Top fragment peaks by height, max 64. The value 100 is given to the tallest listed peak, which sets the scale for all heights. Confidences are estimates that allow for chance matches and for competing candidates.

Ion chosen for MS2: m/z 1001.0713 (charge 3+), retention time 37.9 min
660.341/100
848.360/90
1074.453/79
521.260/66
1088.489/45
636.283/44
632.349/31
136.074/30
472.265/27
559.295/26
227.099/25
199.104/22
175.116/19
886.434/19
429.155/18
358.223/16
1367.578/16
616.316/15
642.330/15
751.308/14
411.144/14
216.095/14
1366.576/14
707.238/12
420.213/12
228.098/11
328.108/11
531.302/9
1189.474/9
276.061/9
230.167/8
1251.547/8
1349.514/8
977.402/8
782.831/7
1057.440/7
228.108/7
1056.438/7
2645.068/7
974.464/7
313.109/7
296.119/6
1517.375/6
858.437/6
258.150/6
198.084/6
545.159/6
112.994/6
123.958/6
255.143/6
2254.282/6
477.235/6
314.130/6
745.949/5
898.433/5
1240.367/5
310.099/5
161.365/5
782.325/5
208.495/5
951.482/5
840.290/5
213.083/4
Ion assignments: [(175.12, "y(1)"), (420.21, "y(4)"), (521.26, "y(5)"), (636.28, "y(6)"), (751.31, "y(7)"), (848.36, "y(8)"), (977.40, "y(9)"), (1074.45, "y(10)"), (1189.47, "y(11)"), (1349.51, "y(12)"), (358.22, "b(1)"), (472.27, "b(2)"), (559.30, "b(3)"), (660.34, "b(4)"), (886.43, "b(6)"), (1088.49, "b(8)"), (1251.55, "b(9)"), (1366.58, "b(10)"), (258.15, "y(2)-18"), (1056.44, "y(10)-18"), (642.33, "b(4)-18"), (531.30, "a(3)"), (632.35, "a(4)"), (858.44, "a(6)"), (198.08, "int NT-18"), (199.10, "int TP"), (213.08, "int DP"), (216.10, "int NT"), (227.10, "int PE"), (276.06, "int C[Carbamidomethyl]D"), (296.12, "int PES-18"), (314.13, "int PES"), (328.11, "int PDD"), (429.16, "int PESD"), (707.24, "int PESDYD"), (136.07, "imm(Y)"), (230.17, "intact tag"), (1057.44, "y(10)-18 M+1"), (1367.58, "b(10) M+1")]
Assignment: [TMT6plex]-QNSTPESDYDNTAC[Carbamidomethyl]DPEPDDTGSTR
Chance of being right: 0.99
Modifications: a TMT 6/10/11-plex tag on the N-terminus and carbamidomethylation on C14; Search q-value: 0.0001; Precursor neutral mass: 3000.192 Da; Order not fixed by the main ion series: P5-E6, S7-D8, N11-A13, G22-T24

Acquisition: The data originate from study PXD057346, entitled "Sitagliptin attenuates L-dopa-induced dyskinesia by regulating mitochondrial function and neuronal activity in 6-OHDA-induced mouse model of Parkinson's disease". The sample analysed here came from Mus musculus. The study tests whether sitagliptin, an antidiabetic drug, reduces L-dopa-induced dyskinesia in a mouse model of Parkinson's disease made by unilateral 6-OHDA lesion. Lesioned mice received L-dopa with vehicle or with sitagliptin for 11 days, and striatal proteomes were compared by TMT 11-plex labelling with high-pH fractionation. Sample details: run type: fraction series; material: striatum; mixed conditions: vehicle + L-dopa and sitagliptin + L-dopa; fraction: fraction 01. Cleaved with trypsin. The instrument was Orbitrap Exploris 240, and the fragmentation method was HCD.